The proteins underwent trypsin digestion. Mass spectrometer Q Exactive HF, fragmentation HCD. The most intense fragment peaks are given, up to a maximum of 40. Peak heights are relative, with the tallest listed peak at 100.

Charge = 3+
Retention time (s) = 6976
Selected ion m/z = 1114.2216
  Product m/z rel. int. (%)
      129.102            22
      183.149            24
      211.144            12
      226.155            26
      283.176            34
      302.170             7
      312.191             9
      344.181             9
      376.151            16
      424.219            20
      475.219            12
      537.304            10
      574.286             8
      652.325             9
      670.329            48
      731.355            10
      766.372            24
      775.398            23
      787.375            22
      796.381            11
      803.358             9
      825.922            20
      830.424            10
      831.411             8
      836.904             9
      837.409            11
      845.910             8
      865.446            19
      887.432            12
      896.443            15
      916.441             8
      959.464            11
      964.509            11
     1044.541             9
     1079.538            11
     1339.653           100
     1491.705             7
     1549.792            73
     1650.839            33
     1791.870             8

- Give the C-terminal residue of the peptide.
  Tyrosine (Y).

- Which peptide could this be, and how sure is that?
  GPKPGFM(+15.99)VEGMTLETVTPIPYDVVNDLKGGY
How sure: 99%

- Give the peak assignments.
  424.219 [y4] | 537.304 [y5] | 652.325 [y6] | 766.372 [y7] | 865.446 [y8] | 964.509 [y9] | 1079.538 [y10] | 1339.653 [y12] | 670.329 [y12++] | 1549.792 [y14] | 775.398 [y14++] | 1650.839 [y15] | 825.922 [y15++] | 283.176 [b3] | 731.355 [b7] | 830.424 [b8] | 959.464 [b9] | 796.381 [b15++] | 845.910 [b16++] | 1791.870 [b17] | 896.443 [b17++] | 787.375 [b15-H2O++] | 836.904 [b16-H2O++] | 837.409 [b16-NH3++] | 887.432 [b17-H2O++] | 183.149 [PI-CO internal] | 211.144 [PI internal] | 226.155 [PK internal] | 302.170 [TVT internal] | 312.191 [TPI internal] | 344.181 [TLE internal] | 376.151 [PYD internal] | 475.219 [MTLE internal] | 574.286 [PYDVV internal]

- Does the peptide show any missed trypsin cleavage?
  The count is 1, after K28.

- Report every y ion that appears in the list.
  y4, y5, y6, y7, y8, y9, y10, y12, y14 and y15.

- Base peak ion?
  m/z 1339.653 represents y12, namely the last 12 residues (PYDVVNDLKGGY), charge 1+.

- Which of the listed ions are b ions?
  b3, b7, b8, b9, b15, b16 and b17.